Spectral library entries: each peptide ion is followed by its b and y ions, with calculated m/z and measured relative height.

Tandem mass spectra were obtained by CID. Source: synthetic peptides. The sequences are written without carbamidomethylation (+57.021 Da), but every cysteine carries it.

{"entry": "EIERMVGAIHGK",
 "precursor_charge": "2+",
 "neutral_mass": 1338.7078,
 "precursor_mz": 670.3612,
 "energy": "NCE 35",
 "peakList": {"204.134": [40, "y2+"],"243.134": [10, "b2+"],"291.672": [10, "y6++"],"341.193": [250, "y3+"],"379.697": [30, "b6++"],"443.726": [30, "b8++"],"454.277": [110, "y4+"],"484.777": [120, "y9++"],"500.268": [10, "b9++"],"525.314": [40, "y5+"],"528.278": [40, "b4+"],"549.298": [50, "y10++"],"568.798": [310, "b10++"],"582.336": [140, "y6+"],"597.308": [370, "b11++"],"605.840": [110, "y11++"],"659.318": [50, "b5+"],"681.404": [30, "y7+"],"758.387": [110, "b6+"],"812.445": [50, "y8+"],"815.408": [40, "b7+"],"886.445": [200, "b8+"],"968.546": [10, "y9+"],"999.529": [709, "b9+"],"1097.588": [999, "y10+"],"1136.588": [160, "b10+"],"1193.609": [40, "b11+"],"1210.672": [20, "y11+"]}}

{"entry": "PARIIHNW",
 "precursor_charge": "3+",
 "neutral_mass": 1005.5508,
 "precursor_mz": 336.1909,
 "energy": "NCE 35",
 "peakList": {"205.097": [227, "y1+"],"285.145": [45, "y4++"],"319.140": [340, "y2+"],"325.198": [726, "b3+"],"344.716": [795, "b6++"],"401.738": [999, "b7++"],"419.738": [45, "y6++"],"438.282": [45, "b4+"],"455.256": [340, "y7++"],"456.199": [182, "y3+"],"551.366": [114, "b5+"],"688.425": [23, "b6+"]}}

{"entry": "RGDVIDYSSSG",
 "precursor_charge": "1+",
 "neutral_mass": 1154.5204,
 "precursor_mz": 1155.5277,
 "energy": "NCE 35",
 "peakList": {"329.157": [30, "b3+"],"428.225": [30, "b4+"],"541.309": [40, "b5+"],"656.336": [999, "b6+"],"819.400": [40, "b7+"],"906.432": [20, "b8+"],"993.464": [20, "b9+"],"1080.496": [40, "b10+"]}}

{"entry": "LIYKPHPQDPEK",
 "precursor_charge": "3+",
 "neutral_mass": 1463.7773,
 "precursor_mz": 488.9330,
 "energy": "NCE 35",
 "peakList": {"147.113": [10, "y1+"],"227.175": [60, "b2+"],"357.177": [90, "y6++"],"373.208": [450, "y3+"],"474.233": [20, "y8++"],"538.280": [10, "y9++"],"546.795": [999, "b9++"],"619.812": [450, "y10++"],"659.843": [120, "b11++"],"676.354": [40, "y11++"],"713.346": [30, "y6+"],"752.445": [90, "b6+"],"947.458": [40, "y8+"],"1092.584": [10, "b9+"]}}